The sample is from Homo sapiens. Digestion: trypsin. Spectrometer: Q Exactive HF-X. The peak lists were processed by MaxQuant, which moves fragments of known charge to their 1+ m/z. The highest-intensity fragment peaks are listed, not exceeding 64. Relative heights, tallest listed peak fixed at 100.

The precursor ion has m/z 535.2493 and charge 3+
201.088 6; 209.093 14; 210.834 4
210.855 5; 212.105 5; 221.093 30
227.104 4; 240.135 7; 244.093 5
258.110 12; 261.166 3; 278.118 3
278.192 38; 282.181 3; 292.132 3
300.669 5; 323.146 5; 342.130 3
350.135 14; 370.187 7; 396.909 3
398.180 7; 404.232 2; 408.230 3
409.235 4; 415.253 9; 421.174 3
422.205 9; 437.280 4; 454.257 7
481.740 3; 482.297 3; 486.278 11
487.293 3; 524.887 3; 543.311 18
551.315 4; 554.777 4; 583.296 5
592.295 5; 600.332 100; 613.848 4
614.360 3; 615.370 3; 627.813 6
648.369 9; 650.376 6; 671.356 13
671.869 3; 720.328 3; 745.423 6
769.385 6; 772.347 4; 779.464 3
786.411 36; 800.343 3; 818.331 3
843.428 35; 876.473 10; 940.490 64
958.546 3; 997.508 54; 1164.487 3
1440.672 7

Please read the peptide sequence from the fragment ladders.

In neutral form, the 3+ precursor at m/z 535.2493 has a mass of 1602.726 Da.

Series: y; read from: C-terminus; start: water plus a proton (19.018):
y ion 278.192: +259.174 = a stretch of undetermined residues
y ion 415.253: +137.061 = H
y ion 543.311: +128.058 = a gap that fits Q, or A + G (order open)
y ion 600.332: +57.021 = G
y ion 786.411: +186.079 = W
y ion 843.428: +57.017 = G
y ion 940.490: +97.062 = P
y ion 997.508: +57.018 = G
y ion 1440.672: +443.164 = a stretch of undetermined residues
Subtracting the last y ion from MH+: 163.06 = Y

The b series goes from the N-terminus, and its starting value is a proton (1.007):
b2 221.093: +220.086 = a gap that fits G + Y (order open)
b3 350.135: +129.042 = E
b4 421.174: +71.039 = A
b ion 818.331: +397.157 = a stretch of undetermined residues

The complement of y 1440.672 lies 57.02 from b 221.093: G
The complement of y 997.508 lies 186.06 from b 421.174: a gap that fits A + D, or E + G (order open)

These steps get as far as YGEA[186.06 Da]GPGWG[128.058 Da]H[259.174 Da], leaving the gaps open.

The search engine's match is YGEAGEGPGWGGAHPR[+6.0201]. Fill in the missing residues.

186.06 Da is GE, whose residues add up to 186.064.
128.058 Da is GA, whose residues add up to 128.059.
259.174 Da is PR[+6.0201], whose residues add up to 259.174.
Calculated mass 1602.727 Da; observed 1602.726 Da.

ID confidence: 0.99
Assigned peaks: 201.088 is EA internal | 212.105 is GPG internal | 221.093 is b2 | 244.093 is GEG internal | 258.110 is GEA internal | 261.166 is y2-NH3 | 278.192 is y2 | 300.669 is y6²⁺ | 323.146 is GGAH internal | 350.135 is b3 | 398.180 is GPGW internal | 415.253 is y3 | 421.174 is b4 | 543.311 is y5 | 554.777 is y11-H2O²⁺ | 592.295 is y12²⁺ | 600.332 is y6 | 627.813 is y13²⁺ | 769.385 is y7-NH3 | 786.411 is y7 | 818.331 is b9 | 843.428 is y8 | 940.490 is y9 | 997.508 is y10 | 1440.672 is y15